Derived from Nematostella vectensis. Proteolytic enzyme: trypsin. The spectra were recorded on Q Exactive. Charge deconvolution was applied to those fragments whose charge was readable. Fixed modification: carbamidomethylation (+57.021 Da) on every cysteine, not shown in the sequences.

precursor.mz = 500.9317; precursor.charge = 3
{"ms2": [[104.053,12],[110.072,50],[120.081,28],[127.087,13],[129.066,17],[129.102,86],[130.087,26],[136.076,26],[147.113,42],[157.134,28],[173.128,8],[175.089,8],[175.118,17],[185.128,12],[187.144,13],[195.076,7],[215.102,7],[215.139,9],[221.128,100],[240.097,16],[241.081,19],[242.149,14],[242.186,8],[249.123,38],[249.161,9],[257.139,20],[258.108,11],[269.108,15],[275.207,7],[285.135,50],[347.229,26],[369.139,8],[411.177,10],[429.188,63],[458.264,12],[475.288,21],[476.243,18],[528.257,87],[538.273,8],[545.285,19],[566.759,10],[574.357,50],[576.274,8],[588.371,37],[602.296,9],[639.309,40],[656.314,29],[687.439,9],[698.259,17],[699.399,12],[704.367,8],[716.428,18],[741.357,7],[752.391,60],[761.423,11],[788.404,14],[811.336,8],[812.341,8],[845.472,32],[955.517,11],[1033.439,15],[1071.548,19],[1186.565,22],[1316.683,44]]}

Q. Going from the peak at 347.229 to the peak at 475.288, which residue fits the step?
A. A gap of 128.059 fits glutamine (Q), residue mass 128.059.

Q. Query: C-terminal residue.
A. Lysine, written K.

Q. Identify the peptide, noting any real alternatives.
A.
  HFSGVQEQLQTVK, confident

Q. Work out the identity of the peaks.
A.
110.072 H immonium
120.081 F immonium
129.102 y1-H2O
130.087 y1-NH3
147.113 y1
257.139 a2
285.135 b2
347.229 y3
411.177 b4-H2O
429.188 b4
458.264 y4-NH3
475.288 y4
528.257 b5
588.371 y5
656.314 b6
699.399 y6-NH3
716.428 y6
845.472 y7
955.517 y8-H2O

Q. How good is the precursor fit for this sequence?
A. The error is 0.0 ppm, given a calculated m/z of 500.9317.

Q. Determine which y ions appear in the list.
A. y1, y3, y4, y5, y6 and y7.

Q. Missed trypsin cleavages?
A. No, none.

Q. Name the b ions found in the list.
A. b2, b4, b5 and b6.